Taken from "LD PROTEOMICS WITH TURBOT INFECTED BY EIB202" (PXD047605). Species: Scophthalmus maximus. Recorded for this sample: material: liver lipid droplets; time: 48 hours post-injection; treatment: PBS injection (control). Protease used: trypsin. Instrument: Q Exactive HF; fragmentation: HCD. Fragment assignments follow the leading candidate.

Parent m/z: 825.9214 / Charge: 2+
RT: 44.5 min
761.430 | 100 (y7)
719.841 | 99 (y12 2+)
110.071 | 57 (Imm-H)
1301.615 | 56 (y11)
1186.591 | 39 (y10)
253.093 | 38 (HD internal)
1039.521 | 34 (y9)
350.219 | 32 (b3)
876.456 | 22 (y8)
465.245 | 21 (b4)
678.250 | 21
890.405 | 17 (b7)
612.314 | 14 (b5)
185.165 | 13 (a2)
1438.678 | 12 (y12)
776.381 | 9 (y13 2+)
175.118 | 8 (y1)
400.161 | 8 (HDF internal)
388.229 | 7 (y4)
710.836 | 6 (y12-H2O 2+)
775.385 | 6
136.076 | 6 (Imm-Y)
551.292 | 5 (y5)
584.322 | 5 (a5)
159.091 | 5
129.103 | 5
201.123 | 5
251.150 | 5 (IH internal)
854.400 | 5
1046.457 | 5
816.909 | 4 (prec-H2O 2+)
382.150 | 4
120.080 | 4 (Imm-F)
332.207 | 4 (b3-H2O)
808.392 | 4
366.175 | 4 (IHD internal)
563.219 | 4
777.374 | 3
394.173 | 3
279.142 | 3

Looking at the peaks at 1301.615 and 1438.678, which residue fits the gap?
gap=137.063; residue=histidine (H); residue mass=137.059

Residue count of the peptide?
Residues: 14.

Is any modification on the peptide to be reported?
No modification to report.

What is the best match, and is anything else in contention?
- VIHDFYDPLYGGVR (very high)

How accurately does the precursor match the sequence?
Theory gives m/z 825.9174; the error is then +4.9 ppm.